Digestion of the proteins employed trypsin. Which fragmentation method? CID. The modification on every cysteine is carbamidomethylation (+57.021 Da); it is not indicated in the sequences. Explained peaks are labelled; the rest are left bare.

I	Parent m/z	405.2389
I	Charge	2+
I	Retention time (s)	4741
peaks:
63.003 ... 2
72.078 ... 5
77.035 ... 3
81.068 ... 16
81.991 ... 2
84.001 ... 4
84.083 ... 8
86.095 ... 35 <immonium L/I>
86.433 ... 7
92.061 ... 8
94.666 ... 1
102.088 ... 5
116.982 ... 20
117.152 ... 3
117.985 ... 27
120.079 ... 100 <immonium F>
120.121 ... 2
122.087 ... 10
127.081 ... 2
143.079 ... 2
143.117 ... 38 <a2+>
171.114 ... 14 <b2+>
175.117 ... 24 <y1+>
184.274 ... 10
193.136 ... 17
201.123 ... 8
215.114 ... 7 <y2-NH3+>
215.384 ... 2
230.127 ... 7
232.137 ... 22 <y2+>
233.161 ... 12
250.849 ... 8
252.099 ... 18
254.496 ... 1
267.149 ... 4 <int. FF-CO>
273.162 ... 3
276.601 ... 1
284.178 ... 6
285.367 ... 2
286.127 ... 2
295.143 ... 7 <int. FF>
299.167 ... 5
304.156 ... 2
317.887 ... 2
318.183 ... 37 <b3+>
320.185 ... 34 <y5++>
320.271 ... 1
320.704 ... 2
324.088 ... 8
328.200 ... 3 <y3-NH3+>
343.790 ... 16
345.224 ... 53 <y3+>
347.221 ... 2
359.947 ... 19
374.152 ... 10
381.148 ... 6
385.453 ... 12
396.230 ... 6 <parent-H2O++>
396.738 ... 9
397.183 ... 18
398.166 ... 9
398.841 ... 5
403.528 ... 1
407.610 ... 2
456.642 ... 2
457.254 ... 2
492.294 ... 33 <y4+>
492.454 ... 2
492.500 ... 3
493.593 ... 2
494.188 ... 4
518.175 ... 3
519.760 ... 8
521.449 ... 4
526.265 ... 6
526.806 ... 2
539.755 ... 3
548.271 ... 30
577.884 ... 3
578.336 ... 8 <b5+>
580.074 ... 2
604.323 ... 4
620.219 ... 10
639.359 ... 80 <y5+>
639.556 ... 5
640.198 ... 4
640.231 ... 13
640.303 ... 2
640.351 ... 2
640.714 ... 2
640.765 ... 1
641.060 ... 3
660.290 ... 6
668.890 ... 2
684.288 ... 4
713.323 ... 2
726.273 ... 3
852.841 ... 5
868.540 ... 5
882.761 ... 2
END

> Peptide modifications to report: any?
None to report.

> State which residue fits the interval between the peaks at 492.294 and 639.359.
It works out to 147.065, which fits phenylalanine (F) (residue mass 147.068).

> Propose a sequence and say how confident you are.
GLFFLGR
Conf.: high

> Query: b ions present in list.
b2, b3 and b5.

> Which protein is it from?
DUF2070 family protein (HFX_0620, I3R284), residues 51 to 57.

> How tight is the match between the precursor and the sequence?
The calculated value is m/z 405.2371, and the resulting error is +4.6 ppm.

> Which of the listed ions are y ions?
y1, y2, y3, y4 and y5.